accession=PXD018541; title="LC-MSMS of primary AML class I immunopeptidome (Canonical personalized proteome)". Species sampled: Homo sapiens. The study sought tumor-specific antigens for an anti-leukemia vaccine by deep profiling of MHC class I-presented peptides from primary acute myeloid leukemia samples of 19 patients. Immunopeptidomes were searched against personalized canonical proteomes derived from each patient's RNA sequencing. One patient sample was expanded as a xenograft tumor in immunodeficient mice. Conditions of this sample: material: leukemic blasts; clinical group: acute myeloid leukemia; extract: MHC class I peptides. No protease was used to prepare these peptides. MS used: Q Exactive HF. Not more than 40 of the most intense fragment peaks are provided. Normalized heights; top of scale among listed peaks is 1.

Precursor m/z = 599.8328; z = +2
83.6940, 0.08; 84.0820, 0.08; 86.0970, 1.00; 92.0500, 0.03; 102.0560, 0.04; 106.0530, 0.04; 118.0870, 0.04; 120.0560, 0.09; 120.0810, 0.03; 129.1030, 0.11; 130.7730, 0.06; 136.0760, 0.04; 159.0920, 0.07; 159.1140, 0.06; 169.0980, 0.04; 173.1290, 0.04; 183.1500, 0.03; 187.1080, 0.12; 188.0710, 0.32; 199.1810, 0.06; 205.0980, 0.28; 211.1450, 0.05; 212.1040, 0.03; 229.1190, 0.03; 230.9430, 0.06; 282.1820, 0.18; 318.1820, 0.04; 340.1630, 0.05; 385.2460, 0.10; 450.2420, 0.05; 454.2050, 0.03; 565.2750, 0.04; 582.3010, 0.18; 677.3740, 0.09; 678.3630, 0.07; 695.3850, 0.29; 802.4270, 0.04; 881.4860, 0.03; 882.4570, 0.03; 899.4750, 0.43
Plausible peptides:
#1 VSLPNQNKIW (99%)
Theoretical neutral mass: 1197.6506 Da
Mass error: +0.4 ppm
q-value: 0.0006
Protein's organism: Homo sapiens
Observed mass: 1197.651 Da
Assignments: {"imm. K-NH3": 84.0820, "imm. L/I": 86.0970, "imm. W": 159.0920, "a2": 159.1140, "b2-H2O": 169.0980, "internal LP-CO": 183.1500, "b2": 187.1080, "y1": 205.0980, "internal LP": 211.1450, "internal PN": 212.1040, "b3-H2O": 282.1820, "y2": 318.1820, "internal PNQ": 340.1630, "y7^2": 450.2420, "internal PNQN": 454.2050, "internal PNQNK": 582.3010, "internal PNQNKI": 695.3850, "y6": 802.4270, "b8": 881.4860, "y7-NH3": 882.4570, "y7": 899.4750}